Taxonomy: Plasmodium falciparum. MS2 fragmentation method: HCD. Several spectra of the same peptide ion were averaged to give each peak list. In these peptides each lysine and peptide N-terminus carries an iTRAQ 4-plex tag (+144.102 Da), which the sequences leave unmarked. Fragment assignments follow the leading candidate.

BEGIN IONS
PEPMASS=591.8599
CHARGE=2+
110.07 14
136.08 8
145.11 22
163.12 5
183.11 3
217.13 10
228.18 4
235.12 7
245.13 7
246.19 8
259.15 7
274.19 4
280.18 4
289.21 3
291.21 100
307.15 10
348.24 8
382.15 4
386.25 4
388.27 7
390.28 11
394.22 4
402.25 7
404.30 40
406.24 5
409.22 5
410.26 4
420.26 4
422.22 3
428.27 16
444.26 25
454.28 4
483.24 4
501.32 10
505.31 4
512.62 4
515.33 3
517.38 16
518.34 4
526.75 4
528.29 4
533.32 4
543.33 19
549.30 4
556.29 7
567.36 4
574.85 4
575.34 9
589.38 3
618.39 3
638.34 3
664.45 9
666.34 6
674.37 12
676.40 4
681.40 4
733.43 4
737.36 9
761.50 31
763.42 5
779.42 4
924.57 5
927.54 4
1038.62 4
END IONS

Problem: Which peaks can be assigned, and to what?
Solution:
  291.21 y1 +K
  404.30 y2 +I
  517.38 y3 +L
  664.45 y4 +F
  761.50 y5 +P
  924.57 y6 +Y
  259.15 b1 +N
  422.22 b2 +Y
  666.34 b4 +PF
  779.42 b5 +L
  274.19 y1-NH3
  454.28 y6-NH3 2+
  394.22 a2
  638.34 a4
  217.13 internal-PF-CO
  245.13 internal-PF
  136.08 immonium Y
  145.11 cleaved tag

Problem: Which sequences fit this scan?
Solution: NYPFLIK
Confidence in the match: firm
Competing matches: none in contention

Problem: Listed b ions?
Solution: b1, b2, b4 and b5.

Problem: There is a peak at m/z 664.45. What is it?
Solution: m/z 664.45 is assigned as y4, that is, the last 4 residues (FLIK), charge 1+.

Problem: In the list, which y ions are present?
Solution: y1, y2, y3, y4, y5 and y6.